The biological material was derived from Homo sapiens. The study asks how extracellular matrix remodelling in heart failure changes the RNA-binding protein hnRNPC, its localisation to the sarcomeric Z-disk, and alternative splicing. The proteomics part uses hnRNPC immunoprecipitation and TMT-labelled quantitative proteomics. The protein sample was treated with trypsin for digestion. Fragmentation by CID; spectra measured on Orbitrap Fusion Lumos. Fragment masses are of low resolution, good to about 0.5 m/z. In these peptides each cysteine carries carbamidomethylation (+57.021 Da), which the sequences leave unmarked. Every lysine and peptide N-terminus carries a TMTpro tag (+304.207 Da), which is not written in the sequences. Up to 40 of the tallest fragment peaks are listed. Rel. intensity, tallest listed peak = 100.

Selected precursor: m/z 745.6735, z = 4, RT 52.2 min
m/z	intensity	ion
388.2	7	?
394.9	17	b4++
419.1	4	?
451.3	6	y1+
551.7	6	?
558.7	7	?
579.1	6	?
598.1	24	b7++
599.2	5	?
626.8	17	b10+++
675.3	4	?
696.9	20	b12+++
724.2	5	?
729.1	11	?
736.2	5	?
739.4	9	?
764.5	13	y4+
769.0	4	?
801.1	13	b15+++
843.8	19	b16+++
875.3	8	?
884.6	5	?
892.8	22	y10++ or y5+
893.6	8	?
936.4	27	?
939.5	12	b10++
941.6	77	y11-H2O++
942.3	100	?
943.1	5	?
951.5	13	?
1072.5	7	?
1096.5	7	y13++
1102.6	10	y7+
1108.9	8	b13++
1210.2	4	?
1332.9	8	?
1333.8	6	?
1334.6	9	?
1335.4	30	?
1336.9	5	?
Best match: VRIDEYDYSKPIQGQQK
Probability correct: 0.99
Alternatives: none
Modified residues: only the fixed ones | Elemental formula: C115[13C]21H218N28[15N]6O39 | Calculated monoisotopic mass: 2978.6647 Da | Precursor error: +0.1 ppm | Intensity explained: 46% | Taxon: Homo sapiens